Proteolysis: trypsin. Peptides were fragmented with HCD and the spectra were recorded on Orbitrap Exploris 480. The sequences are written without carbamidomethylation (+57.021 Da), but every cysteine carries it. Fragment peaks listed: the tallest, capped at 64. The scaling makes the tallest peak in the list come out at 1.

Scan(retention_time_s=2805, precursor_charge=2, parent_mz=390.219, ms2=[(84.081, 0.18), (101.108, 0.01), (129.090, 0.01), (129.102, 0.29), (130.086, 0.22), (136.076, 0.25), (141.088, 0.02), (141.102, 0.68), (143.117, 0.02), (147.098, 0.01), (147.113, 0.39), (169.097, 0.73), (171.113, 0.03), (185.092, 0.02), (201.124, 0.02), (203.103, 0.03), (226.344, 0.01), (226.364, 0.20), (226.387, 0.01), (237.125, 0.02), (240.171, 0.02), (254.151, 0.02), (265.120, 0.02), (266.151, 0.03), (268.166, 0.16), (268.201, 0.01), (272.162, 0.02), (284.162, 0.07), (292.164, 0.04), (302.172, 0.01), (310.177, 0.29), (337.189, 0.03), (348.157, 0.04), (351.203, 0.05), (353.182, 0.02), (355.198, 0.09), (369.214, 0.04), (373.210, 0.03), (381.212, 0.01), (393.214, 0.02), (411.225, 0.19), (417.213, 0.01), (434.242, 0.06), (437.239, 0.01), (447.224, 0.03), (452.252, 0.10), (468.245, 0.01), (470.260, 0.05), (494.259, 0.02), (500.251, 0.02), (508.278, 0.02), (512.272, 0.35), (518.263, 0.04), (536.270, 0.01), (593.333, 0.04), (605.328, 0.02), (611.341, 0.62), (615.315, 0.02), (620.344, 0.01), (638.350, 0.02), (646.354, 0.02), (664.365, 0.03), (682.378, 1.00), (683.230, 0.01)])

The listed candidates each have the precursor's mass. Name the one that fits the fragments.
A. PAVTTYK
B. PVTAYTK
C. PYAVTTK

PAVTTYK (A).

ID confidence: very strong
Peak identities:
84.081 → Imm-K-NH3
101.108 → Imm-K
129.102 → y1-H2O
130.086 → y1-NH3
136.076 → Imm-Y
141.102 → a2
143.117 → int AV-CO
147.113 → y1
169.097 → b2
171.113 → int AV
185.092 → int TT-H2O
201.124 → int VT
203.103 → int TT
237.125 → int TY-CO
240.171 → a3
254.151 → int AVT-H2O
265.120 → int TY
268.166 → b3
272.162 → int AVT
284.162 → int VTT-H2O
292.164 → y2-H2O
302.172 → int VTT
310.177 → y2
351.203 → b4-H2O
369.214 → b4
373.210 → int AVTT
381.212 → precursor-H2O++
393.214 → y3-H2O
411.225 → y3
452.252 → b5-H2O
470.260 → b5
494.259 → y4-H2O
512.272 → y4
593.333 → y5-H2O
611.341 → y5
615.315 → b6-H2O
664.365 → y6-H2O
682.378 → y6